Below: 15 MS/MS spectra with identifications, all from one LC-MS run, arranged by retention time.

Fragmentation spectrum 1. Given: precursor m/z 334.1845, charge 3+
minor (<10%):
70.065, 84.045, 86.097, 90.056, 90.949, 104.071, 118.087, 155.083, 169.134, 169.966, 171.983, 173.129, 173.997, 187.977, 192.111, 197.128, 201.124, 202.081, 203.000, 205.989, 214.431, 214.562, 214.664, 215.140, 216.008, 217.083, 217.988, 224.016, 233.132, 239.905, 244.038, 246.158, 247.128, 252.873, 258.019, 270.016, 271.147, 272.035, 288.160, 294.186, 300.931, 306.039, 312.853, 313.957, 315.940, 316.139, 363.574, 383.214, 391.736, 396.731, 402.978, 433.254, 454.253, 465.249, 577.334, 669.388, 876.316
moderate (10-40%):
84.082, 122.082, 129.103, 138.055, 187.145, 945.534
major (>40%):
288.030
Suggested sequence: AM[Oxidation]LSKAHRA (fairly high)
From protein: Protein FAM222B (FAM222B, Q8WU58)
Protein's organism: Homo sapiens
Fragment matches: 84.082 is immonium K-NH3, 454.253 is y4, 86.097 is immonium L/I, 669.388 is y6, 312.853 is p-CH4SO+++, 433.254 is y8-CH4SO++, 383.214 is y3, 391.736 is y7++, 155.083 is b2-CH4SO, 192.111 is y3++, 465.249 is y8++, 90.056 is y1, 246.158 is y2

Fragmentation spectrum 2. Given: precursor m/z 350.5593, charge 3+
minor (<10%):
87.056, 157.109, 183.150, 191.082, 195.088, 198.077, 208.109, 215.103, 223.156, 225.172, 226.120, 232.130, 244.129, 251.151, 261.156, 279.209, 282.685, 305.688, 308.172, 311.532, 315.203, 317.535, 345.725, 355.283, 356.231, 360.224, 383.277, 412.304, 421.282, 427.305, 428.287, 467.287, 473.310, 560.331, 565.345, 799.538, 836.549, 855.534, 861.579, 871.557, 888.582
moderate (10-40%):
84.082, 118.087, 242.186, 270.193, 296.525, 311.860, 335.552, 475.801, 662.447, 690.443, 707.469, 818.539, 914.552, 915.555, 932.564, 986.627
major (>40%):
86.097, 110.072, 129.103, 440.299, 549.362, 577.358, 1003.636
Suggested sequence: RLLGHIKNV (high)
From protein: MutS protein homolog 5 (MSH5, O43196)
Protein's organism: Homo sapiens
Fragment matches: 577.358 is b5, 110.072 is immonium H, 440.299 is b4, 549.362 is a5, 86.097 is immonium L/I, 915.555 is b8-NH3, 662.447 is a6, 818.539 is b7, 690.443 is b6, 270.193 is b2, 118.087 is y1, 84.082 is immonium K-NH3, 242.186 is int IK, 412.304 is a4, 360.224 is y3, 87.056 is immonium N, 383.277 is b3, 223.156 is int HI-CO, 355.283 is a3, 232.130 is y2, 345.725 is b6++, 308.172 is int LGH, 473.310 is y4, 560.331 is b5-NH3, 305.688 is y5++, 195.088 is int GH, 215.103 is y2-NH3, 356.231 is int IKN, 251.151 is int HI

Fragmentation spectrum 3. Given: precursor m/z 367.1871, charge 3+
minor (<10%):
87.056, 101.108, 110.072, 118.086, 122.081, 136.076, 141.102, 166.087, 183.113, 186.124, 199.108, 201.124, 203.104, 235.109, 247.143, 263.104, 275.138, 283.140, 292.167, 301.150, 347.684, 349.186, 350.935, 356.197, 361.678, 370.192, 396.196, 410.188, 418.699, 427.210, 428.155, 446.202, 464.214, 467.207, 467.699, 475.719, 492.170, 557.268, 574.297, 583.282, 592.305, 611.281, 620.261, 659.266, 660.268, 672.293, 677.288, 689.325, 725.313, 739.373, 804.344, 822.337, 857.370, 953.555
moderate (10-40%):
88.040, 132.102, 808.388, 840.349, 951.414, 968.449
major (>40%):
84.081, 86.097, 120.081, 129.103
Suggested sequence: KYGKDFNDI (fairly high)
Fragment matches: 84.081 is immonium K-NH3, 86.097 is immonium L/I, 120.081 is immonium F, 132.102 is y1, 808.388 is y7, 88.040 is immonium D, 968.449 is b8, 951.414 is b8-NH3, 136.076 is immonium Y, 349.186 is b3, 235.109 is int DF-CO, 464.214 is int YGKD, 186.124 is int GK, 87.056 is immonium N, 418.699 is b7-NH3++, 574.297 is b5-H2O, 370.192 is b6++, 292.167 is b2, 263.104 is int DF, 101.108 is a1, 475.719 is b8-H2O++, 361.678 is b6-NH3++, 301.150 is int GKD, 592.305 is b5, 492.170 is int DFND, 739.373 is b6, 427.210 is b7++, 275.138 is b2-NH3

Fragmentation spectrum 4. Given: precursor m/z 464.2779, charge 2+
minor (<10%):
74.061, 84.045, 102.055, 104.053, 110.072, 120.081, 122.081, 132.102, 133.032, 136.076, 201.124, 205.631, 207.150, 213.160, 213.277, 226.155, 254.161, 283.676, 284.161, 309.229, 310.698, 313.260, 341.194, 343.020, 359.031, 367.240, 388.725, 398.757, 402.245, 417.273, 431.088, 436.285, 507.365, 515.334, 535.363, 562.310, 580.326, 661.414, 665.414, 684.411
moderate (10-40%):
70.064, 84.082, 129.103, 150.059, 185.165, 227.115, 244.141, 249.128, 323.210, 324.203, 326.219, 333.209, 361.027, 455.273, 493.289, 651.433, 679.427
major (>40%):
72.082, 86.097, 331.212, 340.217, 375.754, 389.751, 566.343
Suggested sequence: SRPPKLVM (fairly high)
From protein: Histone-lysine N-methyltransferase 2C (KMT2C, Q8NEZ4)
Protein's organism: Homo sapiens
Fragment matches: 331.212 is b6-H2O++, 566.343 is b5, 86.097 is immonium L/I, 72.082 is immonium V, 389.751 is b7++, 340.217 is b6++, 227.115 is b2-NH3, 249.128 is y2, 679.427 is b6, 150.059 is y1, 455.273 is p-H2O++, 185.165 is int LV-CO, 84.082 is immonium K-NH3, 244.141 is b2, 651.433 is a6, 323.210 is int PPK, 70.064 is immonium P, 213.160 is int LV, 535.363 is int PPKLV, 283.676 is b5++, 684.411 is y6, 661.414 is b6-H2O, 104.053 is immonium M, 341.194 is b3, 254.161 is int RP, 226.155 is int PK

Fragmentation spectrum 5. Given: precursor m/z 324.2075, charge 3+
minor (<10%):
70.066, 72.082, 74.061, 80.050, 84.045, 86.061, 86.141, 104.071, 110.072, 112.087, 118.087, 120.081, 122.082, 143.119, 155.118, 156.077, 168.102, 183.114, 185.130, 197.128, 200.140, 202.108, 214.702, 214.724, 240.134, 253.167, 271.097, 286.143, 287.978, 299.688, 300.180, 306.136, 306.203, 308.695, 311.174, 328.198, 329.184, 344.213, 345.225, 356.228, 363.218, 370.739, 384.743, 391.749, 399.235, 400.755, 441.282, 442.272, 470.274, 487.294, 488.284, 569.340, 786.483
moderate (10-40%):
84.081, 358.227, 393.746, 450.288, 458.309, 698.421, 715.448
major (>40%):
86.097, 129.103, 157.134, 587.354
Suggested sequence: ALAKELRAV (high)
From protein: Mitogen-activated protein kinase kinase kinase kinase 4 (MAP4K4, O95819)
Protein's organism: Homo sapiens
Fragment matches: 587.354 is y5, 86.097 is immonium L/I, 157.134 is a2, 458.309 is y4, 698.421 is y6-NH3, 358.227 is y6++, 393.746 is y7++, 715.448 is y6, 84.081 is immonium K-NH3, 450.288 is y8++, 200.140 is int AK, 185.130 is b2, 569.340 is y5-H2O, 345.225 is y3, 72.082 is immonium V, 786.483 is y7, 329.184 is int AKE, 399.235 is int ELR, 470.274 is int ELRA, 384.743 is y7-H2O++, 391.749 is b7++, 441.282 is y4-NH3, 328.198 is y3-NH3, 118.087 is y1, 84.045 is immonium E-H2O, 311.174 is int AKE-H2O, 112.087 is immonium R-NH3

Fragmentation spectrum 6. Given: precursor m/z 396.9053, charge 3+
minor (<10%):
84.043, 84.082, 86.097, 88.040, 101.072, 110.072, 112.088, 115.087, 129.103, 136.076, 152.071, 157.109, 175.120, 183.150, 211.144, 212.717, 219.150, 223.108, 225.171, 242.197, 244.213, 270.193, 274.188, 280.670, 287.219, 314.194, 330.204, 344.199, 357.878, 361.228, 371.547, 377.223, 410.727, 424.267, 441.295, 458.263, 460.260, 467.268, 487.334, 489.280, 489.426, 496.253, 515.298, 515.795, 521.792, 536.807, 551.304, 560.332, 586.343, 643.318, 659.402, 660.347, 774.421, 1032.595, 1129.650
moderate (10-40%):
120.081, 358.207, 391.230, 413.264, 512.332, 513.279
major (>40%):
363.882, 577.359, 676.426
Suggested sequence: RIQDFVRRV (high)
Fragment matches: 676.426 is y5, 513.279 is b4, 120.081 is immonium F, 391.230 is p-NH3+++, 413.264 is y3-NH3, 512.332 is y4-NH3, 496.253 is b4-NH3, 86.097 is immonium L/I, 1032.595 is y8, 270.193 is b2, 460.260 is y7++, 330.204 is y5-NH3++, 660.347 is b5, 659.402 is y5-NH3, 84.043 is immonium Q-NH3, 458.263 is b7++, 774.421 is y6-NH3, 274.188 is y2, 101.072 is immonium Q, 112.088 is immonium R-NH3, 242.197 is a2, 643.318 is b5-NH3, 88.040 is immonium D

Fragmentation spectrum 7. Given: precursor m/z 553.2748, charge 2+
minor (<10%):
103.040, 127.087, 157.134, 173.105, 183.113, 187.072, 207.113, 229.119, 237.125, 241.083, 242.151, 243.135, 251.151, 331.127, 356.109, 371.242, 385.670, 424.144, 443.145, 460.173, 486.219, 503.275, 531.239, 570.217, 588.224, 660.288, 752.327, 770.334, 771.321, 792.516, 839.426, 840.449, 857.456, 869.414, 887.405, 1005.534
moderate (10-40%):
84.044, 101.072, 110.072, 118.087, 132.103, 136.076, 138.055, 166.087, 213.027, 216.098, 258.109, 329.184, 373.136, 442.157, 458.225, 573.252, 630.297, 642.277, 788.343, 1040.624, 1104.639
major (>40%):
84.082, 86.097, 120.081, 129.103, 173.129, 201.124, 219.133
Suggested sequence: SLQEDSQVTV (high)
From protein: AP-3 complex subunit delta-1 (AP3D1, O14617)
Protein's organism: Homo sapiens
Fragment matches: 173.129 is a2, 86.097 is immonium L/I, 219.133 is y2, 201.124 is b2, 101.072 is immonium Q, 84.044 is immonium E-H2O, 118.087 is y1, 788.343 is b7, 329.184 is b3, 373.136 is int QED, 573.252 is b5, 458.225 is b4, 642.277 is b6-H2O, 660.288 is b6, 183.113 is b2-H2O, 770.334 is b7-H2O, 331.127 is int DSQ, 887.405 is b8, 771.321 is b7-NH3, 486.219 is int LQED

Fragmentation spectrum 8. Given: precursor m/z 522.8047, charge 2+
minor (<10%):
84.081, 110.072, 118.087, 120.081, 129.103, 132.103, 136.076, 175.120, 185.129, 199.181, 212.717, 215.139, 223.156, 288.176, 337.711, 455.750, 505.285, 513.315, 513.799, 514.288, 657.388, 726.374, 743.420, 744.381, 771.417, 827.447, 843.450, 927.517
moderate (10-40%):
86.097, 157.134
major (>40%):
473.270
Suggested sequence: ALADRMLRV (high)
From protein: Cyclin-O (CCNO, P22674)
Protein's organism: Homo sapiens
Fragment matches: 157.134 is a2, 86.097 is immonium L/I, 337.711 is y5++, 843.450 is y7-NH3, 927.517 is b8, 185.129 is b2, 771.417 is b7, 514.288 is p-NH3++, 118.087 is y1, 455.750 is b8-NH3++, 513.799 is p-H2O++, 743.420 is a7, 657.388 is y5-NH3

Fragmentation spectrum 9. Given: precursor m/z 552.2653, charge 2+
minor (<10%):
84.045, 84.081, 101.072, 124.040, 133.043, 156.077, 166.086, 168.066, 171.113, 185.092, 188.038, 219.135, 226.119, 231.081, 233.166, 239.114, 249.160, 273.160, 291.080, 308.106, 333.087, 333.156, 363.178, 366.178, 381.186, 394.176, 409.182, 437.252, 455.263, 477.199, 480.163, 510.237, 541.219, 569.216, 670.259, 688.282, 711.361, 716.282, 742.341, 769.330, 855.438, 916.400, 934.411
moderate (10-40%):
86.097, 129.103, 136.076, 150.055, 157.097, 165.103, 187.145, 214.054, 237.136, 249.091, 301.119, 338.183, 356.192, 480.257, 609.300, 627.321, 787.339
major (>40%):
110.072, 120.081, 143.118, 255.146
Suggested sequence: TM[Oxidation]LDFPQHV (high)
From protein: Neurolysin, mitochondrial (NLN, Q9BYT8)
Protein's organism: Homo sapiens
Fragment matches: 120.081 is immonium F, 110.072 is immonium H, 255.146 is y2, 86.097 is immonium L/I, 627.321 is y5, 249.091 is b2, 480.257 is y4, 237.136 is y2-H2O, 855.438 is y7, 185.092 is b2-CH4SO, 84.045 is immonium Q-NH3, 101.072 is immonium Q, 363.178 is int PQH, 226.119 is int PQ, 742.341 is y6, 366.178 is y3-NH3, 231.081 is b2-H2O, 477.199 is b4

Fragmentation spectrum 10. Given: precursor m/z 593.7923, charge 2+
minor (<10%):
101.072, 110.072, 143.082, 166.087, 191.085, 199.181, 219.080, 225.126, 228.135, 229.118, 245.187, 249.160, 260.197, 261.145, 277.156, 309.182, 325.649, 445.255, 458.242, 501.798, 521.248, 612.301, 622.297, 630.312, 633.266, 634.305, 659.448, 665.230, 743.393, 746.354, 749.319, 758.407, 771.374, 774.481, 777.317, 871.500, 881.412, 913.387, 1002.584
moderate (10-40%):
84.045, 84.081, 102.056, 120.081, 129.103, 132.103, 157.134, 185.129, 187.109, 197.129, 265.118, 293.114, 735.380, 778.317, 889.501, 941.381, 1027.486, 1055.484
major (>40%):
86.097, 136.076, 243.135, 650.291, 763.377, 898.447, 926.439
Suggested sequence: RYSNELYEL (high)
From protein: Host cell factor 2 (HCFC2, Q9Y5Z7)
Protein's organism: Homo sapiens
Fragment matches: 136.076 is immonium Y, 86.097 is immonium L/I, 650.291 is b5, 763.377 is b6, 243.135 is y2-H2O, 898.447 is a7, 926.439 is b7, 132.103 is y1, 293.114 is int YE, 1055.484 is b8, 102.056 is immonium E, 84.045 is immonium E-H2O, 735.380 is a6, 1027.486 is a8, 265.118 is int YE-CO, 622.297 is a5, 521.248 is b4, 249.160 is int LY-CO, 325.649 is b5++, 261.145 is y2, 633.266 is b5-NH3, 746.354 is b6-NH3, 277.156 is int LY

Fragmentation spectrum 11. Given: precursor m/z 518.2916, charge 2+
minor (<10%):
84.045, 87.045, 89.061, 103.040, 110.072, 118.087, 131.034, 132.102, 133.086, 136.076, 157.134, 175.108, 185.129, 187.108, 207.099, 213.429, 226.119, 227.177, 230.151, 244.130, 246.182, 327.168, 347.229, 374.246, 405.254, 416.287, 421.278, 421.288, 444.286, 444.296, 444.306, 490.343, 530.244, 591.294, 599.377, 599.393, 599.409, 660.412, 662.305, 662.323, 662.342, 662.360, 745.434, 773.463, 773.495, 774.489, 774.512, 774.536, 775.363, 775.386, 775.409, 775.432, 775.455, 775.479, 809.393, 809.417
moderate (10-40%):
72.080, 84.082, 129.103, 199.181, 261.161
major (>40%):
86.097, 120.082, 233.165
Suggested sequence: FLLAEDTKV (high)
From protein: Structural maintenance of chromosomes protein 2 (SMC2, O95347)
Protein's organism: Homo sapiens
Fragment matches: 120.082 is immonium F, 86.097 is immonium L/I, 233.165 is a2, 261.161 is b2, 199.181 is int LL-CO, 84.082 is immonium K-NH3, 72.080 is immonium V, 246.182 is y2, 347.229 is y3, 230.151 is int TK, 775.409 is y7, 157.134 is int LA-CO, 185.129 is int LA, 662.342 is y6, 118.087 is y1, 227.177 is int LL, 84.045 is immonium E-H2O, 591.294 is y5, 374.246 is b3

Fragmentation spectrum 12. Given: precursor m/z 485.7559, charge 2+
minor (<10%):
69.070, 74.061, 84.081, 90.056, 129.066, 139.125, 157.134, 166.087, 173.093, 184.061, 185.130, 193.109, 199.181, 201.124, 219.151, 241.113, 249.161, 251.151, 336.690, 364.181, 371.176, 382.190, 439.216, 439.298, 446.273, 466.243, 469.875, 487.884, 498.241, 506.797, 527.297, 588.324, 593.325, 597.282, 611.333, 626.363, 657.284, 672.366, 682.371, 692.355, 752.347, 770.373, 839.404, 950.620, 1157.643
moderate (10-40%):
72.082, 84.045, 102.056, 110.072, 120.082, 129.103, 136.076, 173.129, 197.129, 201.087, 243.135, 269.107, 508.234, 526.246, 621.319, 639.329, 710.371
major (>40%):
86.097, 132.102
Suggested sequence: HMIGSLAEI (high)
From protein: Importin-7 (IPO7, O95373)
Protein's organism: Homo sapiens
Fragment matches: 86.097 is immonium L/I, 132.102 is y1, 243.135 is y2-H2O, 102.056 is immonium E, 639.329 is b6, 269.107 is b2, 201.087 is int AE, 173.129 is int SL-CO, 84.045 is immonium E-H2O, 621.319 is b6-H2O, 710.371 is b7, 526.246 is b5, 110.072 is immonium H, 508.234 is b5-H2O, 382.190 is b3, 364.181 is b3-H2O, 611.333 is a6, 185.130 is int LA, 682.371 is a7, 201.124 is int SL, 692.355 is b7-H2O, 173.093 is int AE-CO, 157.134 is int LA-CO, 439.216 is b4, 241.113 is a2, 839.404 is b8

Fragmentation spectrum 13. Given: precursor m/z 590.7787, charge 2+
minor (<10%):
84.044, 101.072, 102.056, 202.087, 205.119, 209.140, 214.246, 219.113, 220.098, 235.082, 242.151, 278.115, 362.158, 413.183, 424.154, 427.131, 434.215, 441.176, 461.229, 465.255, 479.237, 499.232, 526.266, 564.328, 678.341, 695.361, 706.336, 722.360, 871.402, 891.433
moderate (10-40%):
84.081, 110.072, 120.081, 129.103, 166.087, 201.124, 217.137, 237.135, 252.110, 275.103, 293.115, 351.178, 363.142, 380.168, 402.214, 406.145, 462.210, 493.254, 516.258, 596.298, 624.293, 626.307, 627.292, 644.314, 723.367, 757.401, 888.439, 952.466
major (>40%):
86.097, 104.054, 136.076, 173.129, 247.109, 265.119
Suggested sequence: EYMLQNHVF (high)
From protein: Importin-7 (IPO7, O95373)
Protein's organism: Homo sapiens
Fragment matches: 265.119 is a2, 104.054 is immonium M, 136.076 is immonium Y, 86.097 is immonium L/I, 757.401 is y6, 406.145 is b3-H2O, 293.115 is b2, 252.110 is int NH, 351.178 is int NHV, 402.214 is y3, 380.168 is int QNH, 627.292 is y5-NH3, 888.439 is y7, 516.258 is y4, 644.314 is y5, 237.135 is int HV, 120.081 is immonium F, 493.254 is int LQNH, 275.103 is b2-H2O, 166.087 is y1, 110.072 is immonium H, 479.237 is int QNHV, 84.044 is immonium E-H2O, 102.056 is a1, 209.140 is int HV-CO, 424.154 is b3, 499.232 is y4-NH3, 101.072 is immonium Q, 242.151 is int LQ

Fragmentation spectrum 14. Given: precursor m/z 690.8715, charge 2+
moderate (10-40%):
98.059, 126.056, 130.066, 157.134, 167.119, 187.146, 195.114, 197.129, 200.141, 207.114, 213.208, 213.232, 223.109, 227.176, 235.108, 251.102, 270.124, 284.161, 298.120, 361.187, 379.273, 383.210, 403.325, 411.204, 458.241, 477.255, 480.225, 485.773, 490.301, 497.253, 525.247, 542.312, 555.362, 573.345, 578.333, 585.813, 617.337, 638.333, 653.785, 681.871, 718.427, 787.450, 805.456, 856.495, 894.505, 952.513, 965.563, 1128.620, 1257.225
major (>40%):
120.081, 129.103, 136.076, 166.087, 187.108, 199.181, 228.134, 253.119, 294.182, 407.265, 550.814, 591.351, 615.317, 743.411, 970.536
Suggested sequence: [Gln->pyro-Glu]-QWINLKKAYSF (high)
From protein: ERI1 exoribonuclease 3 (ERI3, O43414)
Protein's organism: Homo sapiens
Fragment matches: 253.119 is y2, 136.076 is immonium Y, 743.411 is y6, 166.087 is y1, 120.081 is immonium F, 228.134 is int IN, 970.536 is y8, 615.317 is y5, 638.333 is b5, 270.124 is a2, 525.247 is b4, 411.204 is b3, 485.773 is y8++, 298.120 is b2, 856.495 is y7, 542.312 is y9++, 1128.620 is b9, 965.563 is b8, 200.141 is int KA, 235.108 is y2-H2O, 383.210 is a3, 251.102 is int YS, 477.255 is y8-NH3++, 223.109 is int YS-CO, 681.871 is p-H2O++, 497.253 is a4

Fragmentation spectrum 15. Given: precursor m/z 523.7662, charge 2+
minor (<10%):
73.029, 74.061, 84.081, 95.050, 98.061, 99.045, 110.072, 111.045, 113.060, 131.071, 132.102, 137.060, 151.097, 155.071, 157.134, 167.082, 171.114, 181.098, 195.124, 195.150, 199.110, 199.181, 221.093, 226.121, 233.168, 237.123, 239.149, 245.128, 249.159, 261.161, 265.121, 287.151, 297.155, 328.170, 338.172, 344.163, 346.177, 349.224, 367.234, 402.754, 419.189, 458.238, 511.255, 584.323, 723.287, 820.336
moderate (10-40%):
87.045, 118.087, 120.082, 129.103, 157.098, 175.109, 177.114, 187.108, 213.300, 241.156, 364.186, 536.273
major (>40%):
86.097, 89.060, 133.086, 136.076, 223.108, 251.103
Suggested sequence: SYIFPTYGV (high)
From protein: All-trans-retinol 13,14-reductase (RETSAT, Q6NUM9)
Protein's organism: Homo sapiens
Fragment matches: 86.097 is immonium L/I, 136.076 is immonium Y, 251.103 is b2, 223.108 is a2, 175.109 is y2, 364.186 is b3, 536.273 is y5, 120.082 is immonium F, 118.087 is y1, 157.098 is y2-H2O, 338.172 is y3, 511.255 is b4, 346.177 is b3-H2O, 74.061 is immonium T

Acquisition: Species sampled: Homo sapiens. Recorded for this sample: extract: MHC class I immunoprecipitated peptides. Which protease was used? None; the peptides were measured undigested. Source instrument: orbitrap.